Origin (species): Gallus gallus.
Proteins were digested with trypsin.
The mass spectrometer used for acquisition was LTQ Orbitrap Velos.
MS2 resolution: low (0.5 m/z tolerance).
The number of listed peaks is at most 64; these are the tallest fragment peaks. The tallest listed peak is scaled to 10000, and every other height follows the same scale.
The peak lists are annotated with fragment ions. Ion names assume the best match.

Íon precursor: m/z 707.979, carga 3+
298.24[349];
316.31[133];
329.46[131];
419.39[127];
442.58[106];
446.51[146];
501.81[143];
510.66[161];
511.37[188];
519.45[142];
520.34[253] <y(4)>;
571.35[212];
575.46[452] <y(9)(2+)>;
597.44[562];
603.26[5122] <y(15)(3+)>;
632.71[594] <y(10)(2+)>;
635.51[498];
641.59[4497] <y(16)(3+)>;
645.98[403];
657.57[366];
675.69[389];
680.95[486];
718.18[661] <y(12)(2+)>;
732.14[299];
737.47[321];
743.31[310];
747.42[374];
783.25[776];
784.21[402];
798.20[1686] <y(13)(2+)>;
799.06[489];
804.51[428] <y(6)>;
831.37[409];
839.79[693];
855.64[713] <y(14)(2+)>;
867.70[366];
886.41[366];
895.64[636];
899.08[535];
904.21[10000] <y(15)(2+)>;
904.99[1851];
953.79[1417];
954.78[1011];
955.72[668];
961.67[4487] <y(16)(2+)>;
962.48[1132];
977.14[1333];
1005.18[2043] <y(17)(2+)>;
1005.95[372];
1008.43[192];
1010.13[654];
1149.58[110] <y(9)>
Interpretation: LSDPDC(+57.02)GIDEESFHTIMR
Conf.: 0.99
Modifications: carbamidomethylation on C6 | Monoisotopic mass: 2120.9143 Da | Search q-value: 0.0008 | Organism: Gallus gallus | Observed mass: 2120.915 Da | Residues whose order the peaks leave open: G7-I8, E10-S12, F13-H14, T15-R18